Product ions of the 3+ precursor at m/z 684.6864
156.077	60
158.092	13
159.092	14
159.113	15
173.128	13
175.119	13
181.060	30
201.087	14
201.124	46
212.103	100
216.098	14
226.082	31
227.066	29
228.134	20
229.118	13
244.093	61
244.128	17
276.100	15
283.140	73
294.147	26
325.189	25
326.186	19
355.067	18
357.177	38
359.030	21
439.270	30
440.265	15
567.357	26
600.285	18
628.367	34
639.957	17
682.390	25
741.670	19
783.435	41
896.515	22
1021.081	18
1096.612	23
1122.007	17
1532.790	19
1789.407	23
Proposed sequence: QDLPNAMSVAEITDKLGLH - 0.99
Monoisotopic mass: 2051.0357 Da
Precursor mass error: +0.8 ppm
Matched intensity: 49%
Bonds covered: 10 of 18
Protein match: ADP-ribosylation factor (MMYC01_203001, A0A175W7B7)
Protein positions: 131-149
Taxon: Madurella mycetomatis
Observed mass: 2051.037 Da
Annotation: 156.077 is y1, 216.098 is a2, 226.082 is b2-H2O, 227.066 is b2-NH3, 244.093 is b2, 283.140 is internal PNA, 325.189 is internal LPN, 326.186 is y3, 357.177 is b3, 439.270 is y4, 567.357 is y5, 600.285 is internal PNAMSV, 682.390 is y6, 783.435 is y7, 896.515 is y8, 1096.612 is y10

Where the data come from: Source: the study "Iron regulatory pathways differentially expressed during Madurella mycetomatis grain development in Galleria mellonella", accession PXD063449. Source organism: Madurella mycetomatis. Experimental condition: strain: MM55; material: mycelia; treatment: iron limitation; time: 7 days; medium: iron-deplete yeast nitrogen base with glucose and glutamine, pH 6.5; extract: SDS lysate, FASP tryptic digest. The proteins had been digested by trypsin. Acquired on Q Exactive with HCD.